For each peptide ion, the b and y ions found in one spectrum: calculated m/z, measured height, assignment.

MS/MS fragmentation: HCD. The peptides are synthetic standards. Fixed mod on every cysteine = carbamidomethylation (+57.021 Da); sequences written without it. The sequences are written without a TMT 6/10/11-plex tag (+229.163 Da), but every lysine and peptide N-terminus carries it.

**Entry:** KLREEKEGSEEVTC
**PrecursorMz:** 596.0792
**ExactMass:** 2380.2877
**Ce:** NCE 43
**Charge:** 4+
|idx|Peak m/z|INTENSITY|annotation|
|-----|-----|-----|-----|
|1|179.048|100|y1|
|2|280.096|38|y2|
|3|428.810|3|b3(2+)|
|4|493.332|2|b4(2+)|
|5|534.338|9|b7(3+)|
|6|553.345|2|b8(3+)|
|7|557.853|3|b5(2+)|
|8|582.356|7|b9(3+)|
|9|587.428|2|b1|
|10|625.370|47|b10(3+)|
|11|668.384|70|b11(3+)|
|12|701.407|6|b12(3+)|
|13|873.030|1|b9(2+)|
|14|937.551|6|b10(2+)|
|15|1002.072|7|b11(2+)|
//

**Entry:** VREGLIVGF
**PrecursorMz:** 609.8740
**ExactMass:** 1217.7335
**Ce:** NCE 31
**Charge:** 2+
|idx|Peak m/z|INTENSITY|annotation|
|-----|-----|-----|-----|
|1|166.086|25|y1|
|2|223.108|32|y2|
|3|322.176|12|y3|
|4|329.239|3|b1|
|5|336.206|2|b4(2+)|
|6|392.748|15|b5(2+)|
|7|449.290|63|b6(2+)|
|8|485.340|15|b2|
|9|498.824|100|b7(2+)|
|10|527.335|59|b8(2+)|
|11|614.382|3|b3|
|12|784.488|14|b5|
|13|890.509|4|y8|
|14|897.572|44|b6|
|15|996.640|17|b7|
|16|1053.662|8|b8|
//

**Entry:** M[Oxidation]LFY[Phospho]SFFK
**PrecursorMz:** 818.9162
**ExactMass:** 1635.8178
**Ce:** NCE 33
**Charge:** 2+
|idx|Peak m/z|INTENSITY|annotation|
|-----|-----|-----|-----|
|1|376.276|100|y1|
|2|377.206|69|b1|
|3|490.290|30|b2|
|4|523.344|54|y2|
|5|637.358|16|b3|
|6|670.413|27|y3|
|7|757.445|39|y4|
|8|880.388|8|b4|
|9|967.420|5|b5|
|10|1000.474|26|y5|
|11|1114.488|4|b6|
|12|1147.543|34|y6|
|13|1260.627|32|y7|
//

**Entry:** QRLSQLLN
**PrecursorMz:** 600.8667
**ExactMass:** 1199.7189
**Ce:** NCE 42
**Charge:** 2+
|idx|Peak m/z|INTENSITY|annotation|
|-----|-----|-----|-----|
|1|133.061|30|y1|
|2|246.145|11|y2|
|3|357.727|13|b4(2+)|
|4|358.229|11|b1|
|5|421.756|100|b5(2+)|
|6|422.256|34|y7(2+)|
|7|478.298|46|b6(2+)|
|8|514.330|4|b2|
|9|534.840|14|b7(2+)|
|10|714.446|10|b4|
|11|842.505|33|b5|
|12|843.505|12|y7|
|13|955.589|17|b6|
//

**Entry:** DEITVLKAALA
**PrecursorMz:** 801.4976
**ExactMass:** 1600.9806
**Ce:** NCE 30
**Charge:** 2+
|idx|Peak m/z|INTENSITY|annotation|
|-----|-----|-----|-----|
|1|345.197|20|b1|
|2|474.240|27|b2|
|3|587.324|20|b3|
|4|629.395|40|b7(2+)|
|5|664.913|53|b8(2+)|
|6|688.371|7|b4|
|7|700.432|100|b9(2+)|
|8|702.471|13|y5|
|9|756.974|93|b10(2+)|
|10|787.440|13|b5|
|11|815.555|13|y6|
|12|900.524|13|b6|
|13|1015.671|13|y8|
//

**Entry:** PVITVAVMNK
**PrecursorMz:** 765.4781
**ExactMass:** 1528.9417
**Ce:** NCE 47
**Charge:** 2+
|idx|Peak m/z|INTENSITY|annotation|
|-----|-----|-----|-----|
|1|327.223|8|b1|
|2|376.276|36|y1|
|3|426.291|100|b2|
|4|490.319|19|y2|
|5|539.375|44|b3|
|6|621.359|17|y3|
|7|640.423|42|b4|
|8|720.428|9|y4|
|9|739.492|18|b5|
|10|791.465|8|y5|
|11|810.529|19|b6|
//

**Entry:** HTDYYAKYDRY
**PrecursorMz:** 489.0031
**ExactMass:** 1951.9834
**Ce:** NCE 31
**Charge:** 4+
|idx|Peak m/z|INTENSITY|annotation|
|-----|-----|-----|-----|
|1|182.081|4|y1|
|2|184.118|10|b1(2+)|
|3|234.642|6|b2(2+)|
|4|292.156|46|b3(2+)|
|5|338.182|13|y2|
|6|367.229|28|b1|
|7|373.687|6|b4(2+)|
|8|446.580|1|b7(3+)|
|9|453.209|3|y3|
|10|455.219|2|b5(2+)|
|11|468.277|4|b2|
|12|487.269|26|y5(2+)|
|13|522.787|100|y6(2+)|
|14|539.277|2|b9(3+)|
|15|583.304|48|b3|
|16|604.319|100|y7(2+)|
|17|616.273|11|y4|
|18|669.366|2|b7(2+)|
|19|685.851|61|y8(2+)|
|20|743.364|23|y9(2+)|
|21|746.367|20|b4|
|22|793.888|5|y10(2+)|
|23|886.462|1|b10(2+)|
|24|909.430|1|b5|
//

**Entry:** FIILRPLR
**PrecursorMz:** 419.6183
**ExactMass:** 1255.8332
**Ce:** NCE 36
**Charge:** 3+
|idx|Peak m/z|INTENSITY|annotation|
|-----|-----|-----|-----|
|1|175.119|60|y1|
|2|193.132|6|y3(2+)|
|3|271.182|6|y4(2+)|
|4|288.203|7|y2|
|5|327.724|4|y5(2+)|
|6|377.239|60|b1|
|7|384.266|7|y6(2+)|
|8|385.256|67|y3|
|9|436.800|21|b5(2+)|
|10|440.808|16|y7(2+)|
|11|485.326|7|b6(2+)|
|12|490.323|100|b2|
|13|541.357|5|y4|
|14|541.868|9|b7(2+)|
|15|603.407|52|b3|
|16|654.441|4|y5|
|17|716.491|10|b4|
|18|767.525|4|y6|
|19|880.609|3|y7|
//

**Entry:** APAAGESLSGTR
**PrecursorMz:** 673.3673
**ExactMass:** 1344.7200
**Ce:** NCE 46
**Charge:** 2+
|idx|Peak m/z|INTENSITY|annotation|
|-----|-----|-----|-----|
|1|175.119|72|y1|
|2|276.167|9|y2|
|3|301.207|100|b1|
|4|333.188|15|y3|
|5|398.260|11|b2|
|6|420.220|17|y4|
|7|469.297|34|b3|
|8|533.304|12|y5|
|9|540.334|30|b4|
|10|597.356|33|b5|
|11|620.336|44|y6|
|12|726.398|34|b6|
|13|749.379|4|y7|
|14|806.400|14|y8|
|15|813.430|26|b7|
|16|877.437|17|y9|
|17|926.514|2|b8|
|18|948.474|18|y10|
|19|1013.547|2|b9|
|20|1045.527|48|y11|
//